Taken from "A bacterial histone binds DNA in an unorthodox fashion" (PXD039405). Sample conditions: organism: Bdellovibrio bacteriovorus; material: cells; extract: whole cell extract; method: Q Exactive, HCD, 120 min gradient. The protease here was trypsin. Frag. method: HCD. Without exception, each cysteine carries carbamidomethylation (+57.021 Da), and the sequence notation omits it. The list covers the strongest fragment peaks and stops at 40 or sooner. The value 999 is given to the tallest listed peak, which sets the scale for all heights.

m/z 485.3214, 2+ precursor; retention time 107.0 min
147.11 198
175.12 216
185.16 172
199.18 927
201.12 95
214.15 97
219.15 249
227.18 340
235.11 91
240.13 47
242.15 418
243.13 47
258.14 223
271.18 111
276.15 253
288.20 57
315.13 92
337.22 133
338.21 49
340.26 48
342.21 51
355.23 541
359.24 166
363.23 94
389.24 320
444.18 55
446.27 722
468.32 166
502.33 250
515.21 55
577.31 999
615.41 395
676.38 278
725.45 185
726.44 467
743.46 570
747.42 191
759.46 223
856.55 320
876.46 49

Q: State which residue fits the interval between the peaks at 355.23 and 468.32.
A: Observed difference: 113.09. Matching residue: leucine or isoleucine (L/I). Residue mass: 113.08.

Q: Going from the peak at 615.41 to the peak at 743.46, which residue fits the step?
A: Difference 128.05, in line with glutamine (Q) (residue mass 128.06).

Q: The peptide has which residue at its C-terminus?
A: Lysine (K)

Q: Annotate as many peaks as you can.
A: 147.11 is y1, 199.18 is a2, 214.15 is internal LQ-28, 227.18 is b2, 242.15 is internal LQ, 243.13 is internal IE, 258.14 is y2-18, 276.15 is y2, 337.22 is b3-18, 338.21 is b3-17, 340.26 is internal LLI, 355.23 is b3, 363.23 is y6-18^2, 389.24 is y3, 468.32 is b4, 502.33 is y4, 615.41 is y5, 725.45 is y6-18, 726.44 is y6-17, 743.46 is y6, 856.55 is y7

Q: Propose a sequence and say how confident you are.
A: ILQLLIEK (very high)
Apparently also in the isolation window: FVSSGTEAVMSALR/3 at m/z 485.58, with 175.12 is y1, 288.20 is y2, 359.24 is y3, 446.27 is y4, 577.31 is y5, 676.38 is y6, 747.42 is y7, 876.46 is y8